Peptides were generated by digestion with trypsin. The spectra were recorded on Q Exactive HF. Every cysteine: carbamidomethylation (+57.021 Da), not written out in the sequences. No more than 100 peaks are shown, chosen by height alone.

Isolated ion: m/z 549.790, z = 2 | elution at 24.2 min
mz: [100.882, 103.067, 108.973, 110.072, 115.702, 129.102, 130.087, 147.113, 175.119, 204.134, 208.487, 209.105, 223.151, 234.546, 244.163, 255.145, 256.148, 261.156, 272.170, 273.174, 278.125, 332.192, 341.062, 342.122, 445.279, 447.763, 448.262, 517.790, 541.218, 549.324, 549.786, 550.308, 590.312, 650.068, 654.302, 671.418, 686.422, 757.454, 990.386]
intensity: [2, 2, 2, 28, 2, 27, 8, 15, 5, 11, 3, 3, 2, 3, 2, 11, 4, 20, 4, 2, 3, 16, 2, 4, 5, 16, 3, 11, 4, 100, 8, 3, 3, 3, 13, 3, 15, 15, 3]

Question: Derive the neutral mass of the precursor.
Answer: A neutral mass of 1097.565 Da follows from (m/z − 1.00728) × 2.

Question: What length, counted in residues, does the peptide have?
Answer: Length: 12 residues.

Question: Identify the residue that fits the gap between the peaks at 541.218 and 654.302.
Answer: gap=113.084; residue=leucine or isoleucine (L/I); residue mass=113.084

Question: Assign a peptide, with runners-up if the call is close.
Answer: M(+15.99)GHAGAIIAGGK
Confidence: 0.99
Other possibilities: none found

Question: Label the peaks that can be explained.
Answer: 110.072 immonium H, 129.102 y1-H2O, 261.156 y3, 332.192 y4, 447.763 y10 2+, 147.113 y1, 686.422 y8, 757.454 y9, 654.302 b7, 517.790 precursor-CH4SO 2+, 204.134 y2, 549.786 precursor 2+, 130.087 y1-NH3, 445.279 y5, 541.218 b6, 342.122 b3, 209.105 int. HA, 448.262 y10 2+ iso1, 278.125 b3-CH4SO

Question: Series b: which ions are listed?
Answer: b3, b6 and b7.

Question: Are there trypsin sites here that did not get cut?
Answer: Missed sites: 0.

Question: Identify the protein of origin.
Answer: Succinate--CoA ligase [ADP/GDP-forming] subunit alpha, mitochondrial (SUCLG1, P53597), residues 297 to 308.